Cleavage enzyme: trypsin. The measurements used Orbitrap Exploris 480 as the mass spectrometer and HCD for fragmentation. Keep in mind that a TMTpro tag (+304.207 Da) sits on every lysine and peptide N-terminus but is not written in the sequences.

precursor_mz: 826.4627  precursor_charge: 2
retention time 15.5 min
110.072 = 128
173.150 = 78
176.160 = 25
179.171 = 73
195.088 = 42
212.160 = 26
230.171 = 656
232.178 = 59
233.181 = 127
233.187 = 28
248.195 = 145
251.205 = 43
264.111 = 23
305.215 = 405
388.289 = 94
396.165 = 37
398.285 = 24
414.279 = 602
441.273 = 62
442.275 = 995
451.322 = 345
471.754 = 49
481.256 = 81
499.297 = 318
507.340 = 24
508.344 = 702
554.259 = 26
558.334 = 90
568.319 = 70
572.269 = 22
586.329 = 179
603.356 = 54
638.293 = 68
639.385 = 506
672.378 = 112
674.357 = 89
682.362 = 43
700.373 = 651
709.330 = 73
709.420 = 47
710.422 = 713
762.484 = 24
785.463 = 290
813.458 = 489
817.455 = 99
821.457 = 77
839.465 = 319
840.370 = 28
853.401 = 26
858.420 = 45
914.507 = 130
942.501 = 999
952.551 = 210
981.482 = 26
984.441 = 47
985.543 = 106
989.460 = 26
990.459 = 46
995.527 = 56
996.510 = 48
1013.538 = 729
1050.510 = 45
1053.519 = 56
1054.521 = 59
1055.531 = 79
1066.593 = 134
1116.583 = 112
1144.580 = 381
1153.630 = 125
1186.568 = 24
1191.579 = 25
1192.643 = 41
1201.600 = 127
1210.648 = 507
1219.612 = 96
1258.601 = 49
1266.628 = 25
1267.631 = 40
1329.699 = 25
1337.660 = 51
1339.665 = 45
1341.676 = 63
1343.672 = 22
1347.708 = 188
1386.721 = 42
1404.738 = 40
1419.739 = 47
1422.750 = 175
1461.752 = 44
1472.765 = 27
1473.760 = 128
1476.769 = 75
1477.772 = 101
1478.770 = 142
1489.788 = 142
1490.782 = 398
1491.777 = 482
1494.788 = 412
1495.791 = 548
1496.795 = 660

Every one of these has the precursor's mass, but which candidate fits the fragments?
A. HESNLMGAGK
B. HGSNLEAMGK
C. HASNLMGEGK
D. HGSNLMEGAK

Answer B: HGSNLEAMGK. Count of matched b and y ions: 6 for A, 19 for B, 6 for C and 12 for D.

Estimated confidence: confident, 99%
Marked peaks: 451.322 = y(1), 508.344 = y(2), 639.385 = y(3), 710.422 = y(4), 839.465 = y(5), 952.551 = y(6), 1066.593 = y(7), 1153.630 = y(8), 1210.648 = y(9), 442.275 = b(1), 499.297 = b(2), 586.329 = b(3), 700.373 = b(4), 813.458 = b(5), 942.501 = b(6), 471.754 = b(6)++, 1013.538 = b(7), 1144.580 = b(8), 1201.600 = b(9), 821.457 = y(5)-H2O, 1192.643 = y(9)-H2O, 568.319 = b(3)-H2O, 682.362 = b(4)-H2O, 995.527 = b(7)-H2O, 996.510 = b(7)-NH3, 414.279 = a(1), 558.334 = a(3), 672.378 = a(4), 785.463 = a(5), 914.507 = a(6), 985.543 = a(7), 1116.583 = a(8), 817.455 = parent-H2O++, 110.072 = immonium H, 305.215 = whole tag